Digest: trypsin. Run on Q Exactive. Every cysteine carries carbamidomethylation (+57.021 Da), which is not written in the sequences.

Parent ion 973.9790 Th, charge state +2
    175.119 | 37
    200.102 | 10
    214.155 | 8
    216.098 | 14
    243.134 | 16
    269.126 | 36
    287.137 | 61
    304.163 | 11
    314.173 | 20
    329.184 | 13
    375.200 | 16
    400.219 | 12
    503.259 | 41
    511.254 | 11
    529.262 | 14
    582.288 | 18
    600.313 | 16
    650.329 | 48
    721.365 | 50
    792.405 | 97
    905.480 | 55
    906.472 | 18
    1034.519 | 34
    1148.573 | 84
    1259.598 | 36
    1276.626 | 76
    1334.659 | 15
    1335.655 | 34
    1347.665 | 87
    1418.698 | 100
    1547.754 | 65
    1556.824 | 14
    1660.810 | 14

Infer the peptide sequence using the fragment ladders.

The precursor at m/z 973.9790, charge 2+, has a neutral mass of 1945.943 Da.

The y-ion series, read from the C-terminus, with a start of 19.018 (water plus a proton):
y1 175.119: +156.101 = R
y2 304.163: +129.044 = E
y3 375.200: +71.037 = A
y4 503.259: +128.059 = Q
y5 650.329: +147.070 = F
y6 721.365: +71.036 = A
y7 792.405: +71.040 = A
y8 905.480: +113.075 = L/I
y9 1034.519: +129.039 = E
y10 1148.573: +114.054 = N
y11 1276.626: +128.053 = Q
y12 1347.665: +71.039 = A
y13 1418.698: +71.033 = A
y14 1547.754: +129.056 = E
End of the y ladder to MH+: 399.20 = a stretch of undetermined residues

b ions in order from the N-terminus, measured from a proton (1.007):
b? 287.137: +286.130 = a stretch of undetermined residues
b? 400.219: +113.082 = L/I
b? 529.262: +129.043 = E

The steps fix [gap 286.130]LEAAQNELAAFQAER, where a mass stands for residues that they leave open. Any L could be I.

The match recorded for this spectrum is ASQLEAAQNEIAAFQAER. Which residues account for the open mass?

- ASQ: calculated 286.128, observed 286.130
Its calculated mass is 1945.949 Da, and the precursor gives 1945.943.

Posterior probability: 99%
Marked peaks: {"y1": 175.119, "int(AQ)": 200.102, "int(SQ)": 216.098, "int(LE)": 243.134, "b3-H2O": 269.126, "b3": 287.137, "y2": 304.163, "int(LEA)": 314.173, "int(SQL)": 329.184, "y3": 375.200, "b4": 400.219, "y4": 503.259, "b5-H2O": 511.254, "b5": 529.262, "b6-H2O": 582.288, "y5": 650.329, "y6": 721.365, "y7": 792.405, "y8": 905.480, "y9": 1034.519, "y10": 1148.573, "y11-NH3": 1259.598, "y11": 1276.626, "y12": 1347.665, "y13": 1418.698, "y14": 1547.754, "y15": 1660.810}